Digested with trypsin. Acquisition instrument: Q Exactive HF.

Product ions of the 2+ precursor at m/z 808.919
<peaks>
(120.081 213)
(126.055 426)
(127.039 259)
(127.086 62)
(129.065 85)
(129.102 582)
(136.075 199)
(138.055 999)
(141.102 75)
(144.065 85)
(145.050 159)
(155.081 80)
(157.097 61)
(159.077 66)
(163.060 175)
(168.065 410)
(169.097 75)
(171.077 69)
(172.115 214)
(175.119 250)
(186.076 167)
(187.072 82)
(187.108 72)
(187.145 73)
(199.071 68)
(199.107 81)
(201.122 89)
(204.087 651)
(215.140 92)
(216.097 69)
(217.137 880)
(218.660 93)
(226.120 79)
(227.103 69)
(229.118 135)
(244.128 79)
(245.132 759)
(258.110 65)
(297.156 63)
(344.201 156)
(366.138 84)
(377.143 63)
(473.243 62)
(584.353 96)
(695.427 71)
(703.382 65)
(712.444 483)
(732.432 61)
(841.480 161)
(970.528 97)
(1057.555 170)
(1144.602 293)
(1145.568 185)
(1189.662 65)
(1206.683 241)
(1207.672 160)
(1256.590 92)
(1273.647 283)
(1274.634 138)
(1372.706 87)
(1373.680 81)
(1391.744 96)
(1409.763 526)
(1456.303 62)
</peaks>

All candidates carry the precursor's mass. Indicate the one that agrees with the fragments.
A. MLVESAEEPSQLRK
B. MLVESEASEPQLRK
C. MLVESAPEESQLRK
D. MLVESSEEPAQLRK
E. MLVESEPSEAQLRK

Pick D, MLVESSEEPAQLRK.

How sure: 99%
Marked peaks: 217.14 [a2] | 245.13 [b2] | 129.10 [y1-H2O] | 712.44 [y6] | 1144.60 [y10] | 1273.65 [y11] | 1057.56 [y9] | 841.48 [y7] | 344.20 [b3] | 970.53 [y8] | 1256.59 [y11-NH3] | 1372.71 [y12] | 695.43 [y6-NH3] | 297.16 [internal PAQ] | 473.24 [b4]